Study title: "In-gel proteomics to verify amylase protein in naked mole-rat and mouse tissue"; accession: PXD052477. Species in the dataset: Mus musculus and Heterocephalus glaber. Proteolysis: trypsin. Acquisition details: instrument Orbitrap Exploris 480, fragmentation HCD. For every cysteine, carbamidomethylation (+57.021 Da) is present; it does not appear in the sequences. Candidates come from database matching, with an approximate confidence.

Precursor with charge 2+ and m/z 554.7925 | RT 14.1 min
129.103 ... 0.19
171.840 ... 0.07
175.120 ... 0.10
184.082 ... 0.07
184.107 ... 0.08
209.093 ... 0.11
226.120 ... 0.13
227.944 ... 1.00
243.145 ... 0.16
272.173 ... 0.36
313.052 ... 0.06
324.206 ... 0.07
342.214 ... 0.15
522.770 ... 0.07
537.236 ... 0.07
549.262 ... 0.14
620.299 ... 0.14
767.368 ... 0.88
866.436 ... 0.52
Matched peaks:
y1 +R 175.120
y5 549.262
y6 +A 620.299
y7 +F 767.368
y8 +V 866.436
b2 +NK 243.145
b3 +V 342.214
b2-NH3 226.120
b3-H2O 324.206
Candidate: NKVFASSAER
Chance of being right: 0.99
Mods: none | Calculated monoisotopic mass: 1107.5673 Da | Matched intensity: 53% | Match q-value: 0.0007 | Taxon: Mus musculus | Precursor neutral mass: 1107.570 Da